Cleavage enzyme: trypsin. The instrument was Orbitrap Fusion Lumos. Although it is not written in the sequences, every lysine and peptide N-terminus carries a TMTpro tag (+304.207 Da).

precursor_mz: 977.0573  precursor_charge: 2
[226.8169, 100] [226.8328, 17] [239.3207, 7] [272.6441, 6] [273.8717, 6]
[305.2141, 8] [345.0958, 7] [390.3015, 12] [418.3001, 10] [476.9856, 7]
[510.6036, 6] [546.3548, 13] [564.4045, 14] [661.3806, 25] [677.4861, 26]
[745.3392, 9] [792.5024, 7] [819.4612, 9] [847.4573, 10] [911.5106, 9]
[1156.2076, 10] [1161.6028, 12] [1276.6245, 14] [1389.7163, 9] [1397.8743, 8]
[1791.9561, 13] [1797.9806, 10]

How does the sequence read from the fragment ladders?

A precursor at m/z 977.0573 with charge 2+ means a neutral mass of 1952.100 Da.

Stepping through the y ions from the C-terminus, beginning from water plus a proton (19.018):
y2 564.4045: +545.3867 = possibly K(+304.21) + L/I (order not shown)
y3 677.4861: +113.0816 = L/I
y4 792.5024: +115.0163 = D
How far from the last y ion to MH+? 1160.60 = a gap, left open

b series read N-terminus first; origin at a proton (1.007):
b1 418.3001: +417.2928 = L/I with the terminal +304.21
b2 546.3548: +128.0547 = Q
b3 661.3806: +115.0258 = D
b4 847.4573: +186.0767 = W
b6 1161.6028: +314.1455 = possibly Q + W (order not shown)
b7 1276.6245: +115.0217 = D
b8 1389.7163: +113.0918 = L/I
Whole peptide (MH+, less water) minus the last b ion: 545.38 = possibly K(+304.21) + L/I (order not shown)

So far the sequence reads LQDW(314.1455 Da)DL(545.3867 Da), with masses in place of the unread parts. I and L are not distinguished.

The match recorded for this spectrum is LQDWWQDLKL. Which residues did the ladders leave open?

314.1455 = WQ (calculated 314.138)
545.3867 = K[+304.2071]L (calculated 545.386)
Whole peptide: calculated 1952.102 Da, measured 1952.100.

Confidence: 99%
Fragment matches: 564.40 y2, 677.49 y3, 792.50 y4, 418.30 b1, 546.35 b2, 661.38 b3, 847.46 b4, 1161.60 b6, 1276.62 b7, 1389.72 b8, 911.51 b9++, 390.30 a1, 819.46 a4, 305.21 cleaved tag